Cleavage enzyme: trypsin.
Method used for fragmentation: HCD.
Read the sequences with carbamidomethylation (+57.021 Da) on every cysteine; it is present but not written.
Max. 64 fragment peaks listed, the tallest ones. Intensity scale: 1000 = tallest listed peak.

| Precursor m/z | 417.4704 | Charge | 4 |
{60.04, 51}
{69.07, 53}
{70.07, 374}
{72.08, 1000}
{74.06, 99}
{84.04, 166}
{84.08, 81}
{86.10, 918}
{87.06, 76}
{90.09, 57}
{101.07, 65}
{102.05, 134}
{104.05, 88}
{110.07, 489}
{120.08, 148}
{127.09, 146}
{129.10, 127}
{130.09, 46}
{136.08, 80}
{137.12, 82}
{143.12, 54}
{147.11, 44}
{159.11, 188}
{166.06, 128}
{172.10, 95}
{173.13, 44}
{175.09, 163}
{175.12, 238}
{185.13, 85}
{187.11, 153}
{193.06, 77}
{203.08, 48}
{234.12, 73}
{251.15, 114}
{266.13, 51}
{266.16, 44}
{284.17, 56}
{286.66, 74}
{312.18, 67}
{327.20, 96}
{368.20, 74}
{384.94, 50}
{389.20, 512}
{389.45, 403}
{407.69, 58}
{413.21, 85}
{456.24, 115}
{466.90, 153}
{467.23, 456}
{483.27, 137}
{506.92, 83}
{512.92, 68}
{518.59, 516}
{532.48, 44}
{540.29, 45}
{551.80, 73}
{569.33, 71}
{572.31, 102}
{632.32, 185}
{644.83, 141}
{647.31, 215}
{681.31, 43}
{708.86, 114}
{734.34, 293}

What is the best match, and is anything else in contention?
IHQGEHFREVMKR, firm

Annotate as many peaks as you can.
72.08 Imm-V, 84.04 Imm-E-H2O, 84.08 Imm-K-NH3, 86.10 Imm-L/I, 101.07 Imm-Q, 102.05 Imm-E, 104.05 Imm-M, 110.07 Imm-H, 120.08 Imm-F, 175.12 y(1), 251.15 b(2), 368.20 y(8)³⁺, 389.20 y(12)⁴⁺, 389.45 y(12)⁴⁺ 13C, 413.21 precursor-NH3⁴⁺, 483.27 y(7)²⁺, 518.59 y(12)³⁺, 551.80 y(8)²⁺, 644.83 y(10)²⁺, 708.86 y(11)²⁺